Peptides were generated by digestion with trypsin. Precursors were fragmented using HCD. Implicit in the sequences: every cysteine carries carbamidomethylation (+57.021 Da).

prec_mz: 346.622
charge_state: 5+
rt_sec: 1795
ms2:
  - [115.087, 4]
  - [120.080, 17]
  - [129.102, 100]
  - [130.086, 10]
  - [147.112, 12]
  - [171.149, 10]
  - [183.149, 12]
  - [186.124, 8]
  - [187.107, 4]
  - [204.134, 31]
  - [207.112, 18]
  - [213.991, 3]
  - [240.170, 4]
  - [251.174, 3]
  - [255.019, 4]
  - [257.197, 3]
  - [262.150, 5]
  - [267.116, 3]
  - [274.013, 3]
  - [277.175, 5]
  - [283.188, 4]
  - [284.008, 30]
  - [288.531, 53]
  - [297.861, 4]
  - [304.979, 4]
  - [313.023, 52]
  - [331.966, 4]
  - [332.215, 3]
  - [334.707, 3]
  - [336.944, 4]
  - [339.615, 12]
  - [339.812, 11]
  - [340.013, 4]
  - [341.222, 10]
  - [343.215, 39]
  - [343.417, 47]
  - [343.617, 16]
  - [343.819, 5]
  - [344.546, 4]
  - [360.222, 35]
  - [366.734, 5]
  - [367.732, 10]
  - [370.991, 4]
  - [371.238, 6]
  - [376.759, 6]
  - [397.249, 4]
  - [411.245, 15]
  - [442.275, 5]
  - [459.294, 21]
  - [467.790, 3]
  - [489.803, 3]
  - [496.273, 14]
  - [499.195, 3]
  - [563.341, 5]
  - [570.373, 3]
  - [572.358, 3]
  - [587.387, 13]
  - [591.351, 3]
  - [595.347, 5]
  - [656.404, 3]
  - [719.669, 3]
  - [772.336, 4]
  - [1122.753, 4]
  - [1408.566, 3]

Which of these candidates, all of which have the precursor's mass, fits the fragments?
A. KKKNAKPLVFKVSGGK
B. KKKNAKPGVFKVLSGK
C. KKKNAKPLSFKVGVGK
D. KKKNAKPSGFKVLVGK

Answer: C

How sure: 99%
Matched peaks: 147.112 (y1), 204.134 (y2), 360.222 (y4), 459.294 (y5), 587.387 (y6), 367.732 (y7++), 411.245 (y8++), 467.790 (y9++), 344.546 (y10+++), 257.197 (b2), 129.102 (b2++), 570.373 (b5), 130.086 (y1-NH3), 186.124 (y2-H2O), 187.107 (y2-NH3), 240.170 (b2-NH3), 277.175 (b5-NH3++), 341.222 (b6-NH3++), 489.803 (b9-NH3++), 563.341 (b10-NH3++), 343.215 (parent-NH3^5), 371.238 (KKN internal), 442.275 (KKNA internal), 120.080 (imm. F), 343.417 (parent-NH3^5 13C), 343.617 (parent-NH3^5 13C2), 343.819 (parent-NH3^5 13C3)